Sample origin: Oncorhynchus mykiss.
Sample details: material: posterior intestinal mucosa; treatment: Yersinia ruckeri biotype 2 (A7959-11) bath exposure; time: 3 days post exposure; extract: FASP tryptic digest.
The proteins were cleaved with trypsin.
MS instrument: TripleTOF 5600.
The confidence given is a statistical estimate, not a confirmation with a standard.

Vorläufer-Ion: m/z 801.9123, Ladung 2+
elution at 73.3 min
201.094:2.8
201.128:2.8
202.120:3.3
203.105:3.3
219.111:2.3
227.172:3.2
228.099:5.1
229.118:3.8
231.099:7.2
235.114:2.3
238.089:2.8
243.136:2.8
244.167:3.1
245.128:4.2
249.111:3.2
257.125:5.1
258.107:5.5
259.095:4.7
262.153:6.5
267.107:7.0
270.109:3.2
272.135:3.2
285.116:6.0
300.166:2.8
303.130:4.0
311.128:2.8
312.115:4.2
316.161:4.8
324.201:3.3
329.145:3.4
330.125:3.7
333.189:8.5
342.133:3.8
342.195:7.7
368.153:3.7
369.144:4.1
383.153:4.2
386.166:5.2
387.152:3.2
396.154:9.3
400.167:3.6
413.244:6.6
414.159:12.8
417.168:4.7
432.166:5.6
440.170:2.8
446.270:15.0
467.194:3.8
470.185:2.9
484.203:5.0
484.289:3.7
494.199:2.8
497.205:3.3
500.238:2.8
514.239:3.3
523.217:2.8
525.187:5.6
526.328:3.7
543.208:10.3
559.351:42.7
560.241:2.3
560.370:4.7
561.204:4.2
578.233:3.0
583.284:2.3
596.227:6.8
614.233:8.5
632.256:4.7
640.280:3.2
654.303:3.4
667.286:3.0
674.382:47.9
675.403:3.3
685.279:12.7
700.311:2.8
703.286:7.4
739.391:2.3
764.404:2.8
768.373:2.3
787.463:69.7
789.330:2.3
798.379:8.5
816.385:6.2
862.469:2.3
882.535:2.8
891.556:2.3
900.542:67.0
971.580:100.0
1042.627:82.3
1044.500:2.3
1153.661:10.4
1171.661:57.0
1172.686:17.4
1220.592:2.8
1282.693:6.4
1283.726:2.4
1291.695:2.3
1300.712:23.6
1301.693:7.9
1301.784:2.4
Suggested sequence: GSGTEEAALIDILASR
Confidence in the match: probable
Alternatives: none in contention
Formula: C67H115N19O26 | Error: -10.0 ppm | Share of listed intensity explained: 69% | Bond coverage: 11 of 15 | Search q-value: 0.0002 | Source protein: Annexin (LOC110537213, A0A8C7TWL0)
Fragment assignments: 229.118 [ID internal] | 245.128 [y2-NH3] | 262.153 [y2] | 285.116 [b4-H2O] | 303.130 [b4] | 316.161 [y3-NH3] | 333.189 [y3] | 414.159 [b5-H2O] | 432.166 [b5] | 446.270 [y4] | 543.208 [b6-H2O] | 559.351 [y5] | 561.204 [b6] | 614.233 [b7-H2O] | 632.256 [b7] | 674.382 [y6] | 685.279 [b8-H2O] | 703.286 [b8] | 764.404 [y15-H2O(2+)] | 787.463 [y7] | 816.385 [b9] | 882.535 [y8-H2O] | 900.542 [y8] | 971.580 [y9] | 1042.627 [y10] | 1044.500 [b11] | 1153.661 [y11-H2O] | 1171.661 [y11] | 1282.693 [y12-H2O] | 1300.712 [y12]